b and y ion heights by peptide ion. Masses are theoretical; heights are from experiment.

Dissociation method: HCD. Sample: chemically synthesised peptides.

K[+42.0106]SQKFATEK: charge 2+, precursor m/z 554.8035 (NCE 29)
147.113 / 100 y1
258.145 / 57 b2
276.155 / 34 y2
377.203 / 33 y3
386.203 / 23 b3
448.240 / 22 y4
469.751 / 8 y8^2
481.751 / 6 b8^2
595.309 / 31 y5
661.367 / 16 b5
723.404 / 28 y6
732.404 / 31 b6
833.452 / 45 b7
851.462 / 31 y7
938.494 / 38 y8
962.494 / 52 b8

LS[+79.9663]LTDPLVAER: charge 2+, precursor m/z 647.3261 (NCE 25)
175.119 / 4 y1
281.090 / 11 b2
304.162 / 5 y2
342.706 / 5 y6^2
375.199 / 28 y3
394.174 / 2 b3
400.219 / 2 y7^2
450.743 / 3 y8^2
474.267 / 10 y4
507.285 / 3 y9^2
587.351 / 3 y5
610.248 / 15 b5
684.404 / 100 y6
799.431 / 40 y7
820.385 / 1 b7
900.479 / 43 y8
919.454 / 3 b8
1013.563 / 14 y9
1180.561 / 4 y10

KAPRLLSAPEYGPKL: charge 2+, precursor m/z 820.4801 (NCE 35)
200.139 / 6 b2
260.197 / 38 y2
357.250 / 77 y3
414.271 / 75 y4
453.293 / 13 b4
467.795 / 4 b9^2
532.317 / 13 b10^2
566.377 / 4 b5
577.334 / 55 y5
613.848 / 6 b11^2
642.359 / 11 b12^2
679.461 / 9 b6
690.885 / 8 b13^2
720.914 / 28 y13^2
754.933 / 21 b14^2
756.433 / 26 y14^2
766.493 / 8 b7
803.430 / 40 y7
837.531 / 55 b8
874.467 / 8 y8
934.583 / 4 b9
961.499 / 11 y9
1063.626 / 100 b10
1074.583 / 8 y10
1187.667 / 4 y11
1226.689 / 30 b11
1283.711 / 77 b12
1440.821 / 4 y13